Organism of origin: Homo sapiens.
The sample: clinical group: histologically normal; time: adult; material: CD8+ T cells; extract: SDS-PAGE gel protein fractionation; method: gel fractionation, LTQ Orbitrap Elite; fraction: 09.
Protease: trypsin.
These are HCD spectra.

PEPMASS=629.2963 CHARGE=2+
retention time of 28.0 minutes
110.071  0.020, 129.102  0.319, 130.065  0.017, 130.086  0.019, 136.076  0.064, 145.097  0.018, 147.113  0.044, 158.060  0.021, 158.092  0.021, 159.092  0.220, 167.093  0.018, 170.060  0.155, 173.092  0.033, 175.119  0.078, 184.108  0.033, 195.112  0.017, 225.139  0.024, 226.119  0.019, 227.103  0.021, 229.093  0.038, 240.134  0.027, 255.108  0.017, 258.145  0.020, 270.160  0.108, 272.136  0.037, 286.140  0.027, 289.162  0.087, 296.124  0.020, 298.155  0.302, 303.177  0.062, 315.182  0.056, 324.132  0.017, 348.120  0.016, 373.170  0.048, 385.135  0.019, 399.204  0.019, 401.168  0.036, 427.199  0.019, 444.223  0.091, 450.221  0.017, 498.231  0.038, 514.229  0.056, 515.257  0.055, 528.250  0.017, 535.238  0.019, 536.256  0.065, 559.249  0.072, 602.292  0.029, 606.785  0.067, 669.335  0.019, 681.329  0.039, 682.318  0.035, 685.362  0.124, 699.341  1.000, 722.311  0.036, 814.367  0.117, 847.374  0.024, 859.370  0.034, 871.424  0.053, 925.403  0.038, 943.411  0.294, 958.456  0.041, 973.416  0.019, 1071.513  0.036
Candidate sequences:
#1 WKEDPSPENR - 0.70
#2 WKEN[Deamidated]PSPENR - 0.20
The evidence is split between these peptides.
Identified fragments, taking the likeliest candidate: 158.092: y1-17; 159.092: imm W; 175.119: y1; 227.103: int PE; 240.134: int KE-18; 258.145: int KE; 272.136: y2-17; 289.162: y2; 298.155: b2-17; 315.182: b2; 373.170: int KED; 427.199: b3-17; 444.223: b3; 498.231: y4-17; 515.257: y4; 536.256: y9^2; 559.249: b4; 602.292: y5; 681.329: y6-18; 682.318: y6-17; 699.341: y6; 814.367: y7; 925.403: y8-18; 943.411: y8; 1071.513: y9